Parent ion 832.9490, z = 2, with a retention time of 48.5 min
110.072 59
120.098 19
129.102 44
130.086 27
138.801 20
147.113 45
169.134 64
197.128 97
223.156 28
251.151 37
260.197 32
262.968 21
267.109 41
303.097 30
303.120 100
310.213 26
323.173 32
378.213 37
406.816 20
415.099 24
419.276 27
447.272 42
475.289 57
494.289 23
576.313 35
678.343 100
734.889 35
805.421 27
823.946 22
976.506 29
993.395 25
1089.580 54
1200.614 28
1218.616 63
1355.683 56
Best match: PVLHEGLETVDNTLK
Est. probability: 99%
Could also be: none
Modifications: none; Calculated mass: 1663.8781 Da; Precursor error: +3.2 ppm; Bond coverage: 8 of 14; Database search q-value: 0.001; Protein: BPI fold-containing family A member 2 (BPIFA2, Q96DR5); Neutral mass: 1663.883 Da; Specificity: one end was not made by the enzyme
Peaks accounted for:
147.113  y1
260.197  y2
475.289  y4
1089.580  y10
1218.616  y11
1355.683  y12
678.343  y12²⁺
734.889  y13²⁺
197.128  b2
310.213  b3
447.272  b4
576.313  b5
976.506  b9
129.102  y1-H2O
130.086  y1-NH3
1200.614  y11-H2O
169.134  a2
419.276  a4
823.946  precursor-H2O²⁺
223.156  internal LH-CO
251.151  internal LH
267.109  internal HE
110.072  immonium H

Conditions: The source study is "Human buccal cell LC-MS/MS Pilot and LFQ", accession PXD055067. Taxonomy: Homo sapiens. The sample was digested using trypsin. The measurements used Q Exactive HF-X as the mass spectrometer and HCD for fragmentation.